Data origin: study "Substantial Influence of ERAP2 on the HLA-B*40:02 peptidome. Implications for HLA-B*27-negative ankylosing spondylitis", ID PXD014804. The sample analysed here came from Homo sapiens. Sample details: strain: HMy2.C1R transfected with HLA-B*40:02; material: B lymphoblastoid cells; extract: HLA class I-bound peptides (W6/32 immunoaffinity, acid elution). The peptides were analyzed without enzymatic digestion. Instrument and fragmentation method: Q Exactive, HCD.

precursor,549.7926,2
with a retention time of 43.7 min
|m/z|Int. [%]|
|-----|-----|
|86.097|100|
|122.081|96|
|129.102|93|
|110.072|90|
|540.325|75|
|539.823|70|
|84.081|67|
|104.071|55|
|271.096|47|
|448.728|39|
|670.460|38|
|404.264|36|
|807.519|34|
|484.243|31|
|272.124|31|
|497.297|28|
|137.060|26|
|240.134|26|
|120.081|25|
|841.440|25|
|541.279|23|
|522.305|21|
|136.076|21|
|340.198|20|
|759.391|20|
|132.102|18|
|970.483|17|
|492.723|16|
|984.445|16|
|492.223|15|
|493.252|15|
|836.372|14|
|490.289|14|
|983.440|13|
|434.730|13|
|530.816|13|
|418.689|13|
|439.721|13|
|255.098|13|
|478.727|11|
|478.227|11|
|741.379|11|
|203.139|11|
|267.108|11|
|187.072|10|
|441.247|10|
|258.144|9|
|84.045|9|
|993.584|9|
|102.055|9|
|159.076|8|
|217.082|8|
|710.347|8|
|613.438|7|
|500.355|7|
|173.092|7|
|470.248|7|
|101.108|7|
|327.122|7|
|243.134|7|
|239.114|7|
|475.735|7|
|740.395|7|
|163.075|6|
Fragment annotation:
132.102 → y1 +L
203.139 → y2 +A
340.198 → y3 +H
441.247 → y4 +T
740.395 → y7 +ADI
841.440 → y8 +T
970.483 → y9 +E
258.144 → b2 +KE
759.391 → b7
448.728 → b8++ +H
484.243 → b9++ +A
240.134 → b2-H2O
741.379 → b7-H2O
439.721 → b8-H2O++
475.735 → b9-NH3++
101.108 → a1
541.279 → precursor-NH3++
84.045 → Imm-E-H2O
84.081 → Imm-K-NH3
86.097 → Imm-L/I
102.055 → Imm-E
110.072 → Imm-H
Best hit: KETADITHAL (confident)
PTMs: none; Calculated mass: 1097.5717 Da; Mass error: -0.9 ppm; Backbone bonds with an ion: 7 of 9; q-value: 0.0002; From protein: Rab3 GTPase-activating protein catalytic subunit (RAB3GAP1, Q15042); Protein positions: 355-364; Taxon: Homo sapiens; Observed mass: 1097.571 Da; Order not shown by the fragments: A4-I6